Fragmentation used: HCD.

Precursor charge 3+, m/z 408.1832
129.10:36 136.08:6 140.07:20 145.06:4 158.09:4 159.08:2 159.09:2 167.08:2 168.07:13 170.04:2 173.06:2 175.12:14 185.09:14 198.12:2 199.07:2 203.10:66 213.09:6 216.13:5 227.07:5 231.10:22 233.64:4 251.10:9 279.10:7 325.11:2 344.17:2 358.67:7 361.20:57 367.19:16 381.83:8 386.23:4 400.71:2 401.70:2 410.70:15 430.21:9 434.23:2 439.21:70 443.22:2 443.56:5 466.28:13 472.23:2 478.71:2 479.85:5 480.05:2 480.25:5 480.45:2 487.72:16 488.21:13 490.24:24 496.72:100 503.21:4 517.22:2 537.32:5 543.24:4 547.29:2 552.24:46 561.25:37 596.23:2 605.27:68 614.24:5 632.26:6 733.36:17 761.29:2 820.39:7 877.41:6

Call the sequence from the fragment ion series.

Precursor m/z 408.1832, charge 3+, neutral mass 1221.528 Da.

y series, reading in from the C-terminus, initial value water plus a proton (19.018):
y1 175.12: +156.10 = R
y2 361.20: +186.08 = W
y3 490.24: +129.04 = E
y4 605.27: +115.03 = D
y5 733.36: +128.09 = K
y6 820.39: +87.03 = S
y7 877.41: +57.02 = G
From the final y ion to the full peptide (MH+): 345.13 = a gap (residues unknown)

Putting the steps together: [345.13]GSKDEWR. This is not a full sequence.

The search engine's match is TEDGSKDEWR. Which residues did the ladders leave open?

345.13 = TED (calculated 345.117)
Its calculated mass is 1221.526 Da, and the precursor gives 1221.528.

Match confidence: secure, 99%
Identified fragments: int(GS) 145.06, y1-NH3 158.09, immonium W 159.09, int(DG) 173.06, y1 175.12, int(SK-H2O) 198.12, a2 203.10, b2-H2O 213.09, int(SK) 216.13, b2 231.10, y2-NH3 344.17, y5-NH3++ 358.67, y2 361.20, y5++ 367.19, y6-H2O++ 401.70, y6++ 410.70, y7-H2O++ 430.21, y7++ 439.21, y3-H2O 472.23, y8-H2O++ 487.72, y8-NH3++ 488.21, y3 490.24, y8++ 496.72, y9-H2O++ 552.24, y9++ 561.25, y4 605.27, y5 733.36, y6 820.39, y7 877.41